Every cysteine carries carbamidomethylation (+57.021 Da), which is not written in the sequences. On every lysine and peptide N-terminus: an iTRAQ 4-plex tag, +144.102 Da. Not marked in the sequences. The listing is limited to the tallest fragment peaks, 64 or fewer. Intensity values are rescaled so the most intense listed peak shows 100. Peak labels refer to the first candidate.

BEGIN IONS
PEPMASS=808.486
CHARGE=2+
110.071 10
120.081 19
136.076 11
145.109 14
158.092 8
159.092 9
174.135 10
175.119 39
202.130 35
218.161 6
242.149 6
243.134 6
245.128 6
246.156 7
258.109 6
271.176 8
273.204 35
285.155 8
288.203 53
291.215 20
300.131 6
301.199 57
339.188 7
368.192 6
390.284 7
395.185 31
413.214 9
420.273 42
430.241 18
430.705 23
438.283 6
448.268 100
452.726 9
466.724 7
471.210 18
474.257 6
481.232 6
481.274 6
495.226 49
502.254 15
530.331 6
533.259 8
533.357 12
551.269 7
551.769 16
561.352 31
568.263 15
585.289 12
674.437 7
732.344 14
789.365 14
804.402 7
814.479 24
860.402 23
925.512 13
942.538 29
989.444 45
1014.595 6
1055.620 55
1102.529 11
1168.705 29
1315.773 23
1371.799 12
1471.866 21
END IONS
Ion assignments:
175.119  y1
288.203  y2
530.331  y4
814.479  y7
942.538  y8
1055.620  y9
1168.705  y10
1315.773  y11
202.130  b1
301.199  b2
448.268  b3
561.352  b4
674.437  b5
158.092  y1-NH3
271.176  y2-NH3
925.512  y8-NH3
174.135  a1
273.204  a2
420.273  a3
533.357  a4
242.149  internal IQ
243.134  internal LE
285.155  internal GNL
300.131  internal QGN
413.214  internal IQGN
120.081  F immonium
145.109  intact tag
Interpretation: GVFIIQGNLLEIR (0.99)
Formula: C72[13C]3H126N19[15N]O19; Theoretical neutral mass: 1614.9579 Da; Intensity explained: 58%; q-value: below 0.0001; Taxon: Mus musculus; Neutral mass: 1614.957 Da

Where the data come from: In terms of species, the sample is from Mus musculus. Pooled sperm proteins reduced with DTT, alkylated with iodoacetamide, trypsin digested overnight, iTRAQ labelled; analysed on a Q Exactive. The sample: material: sperm; itraq mix: Cmtm4 knockout and wild type. Proteins were digested with trypsin. Instrument | Q Exactive.